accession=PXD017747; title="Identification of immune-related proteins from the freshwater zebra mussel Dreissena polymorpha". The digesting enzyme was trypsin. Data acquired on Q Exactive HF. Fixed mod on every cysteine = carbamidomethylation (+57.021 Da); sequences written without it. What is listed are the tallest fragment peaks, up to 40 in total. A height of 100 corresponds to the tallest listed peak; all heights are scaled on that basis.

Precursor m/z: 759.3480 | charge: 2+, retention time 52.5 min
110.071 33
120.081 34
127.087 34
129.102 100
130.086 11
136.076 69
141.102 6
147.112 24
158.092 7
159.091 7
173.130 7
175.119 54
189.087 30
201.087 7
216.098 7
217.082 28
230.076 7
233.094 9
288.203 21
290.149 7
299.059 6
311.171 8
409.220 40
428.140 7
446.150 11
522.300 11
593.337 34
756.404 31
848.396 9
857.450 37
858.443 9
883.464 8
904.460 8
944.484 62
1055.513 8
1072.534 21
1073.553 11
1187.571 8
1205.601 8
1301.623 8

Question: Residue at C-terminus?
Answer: Residue: arginine (R).

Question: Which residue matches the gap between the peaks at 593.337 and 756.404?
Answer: The distance between the peaks is 163.067, which fits the residue mass of tyrosine (Y), 163.063.

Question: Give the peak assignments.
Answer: y1 175.119, y3 409.220, y4 522.300, y5 593.337, y6 756.404, y7 857.450, y8 944.484, y9 1072.534, y10 1187.571, y11 1301.623, b2 217.082, b4 446.150, y1-NH3 158.092, y9-NH3 1055.513, b4-H2O 428.140, a2 189.087, int QS 216.098, int ND 230.076, imm(F) 120.081, imm(Y) 136.076

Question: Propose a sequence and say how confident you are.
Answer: SENDQSTYAISFR
Confidence in the match: 99%

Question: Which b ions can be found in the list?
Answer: b2 and b4.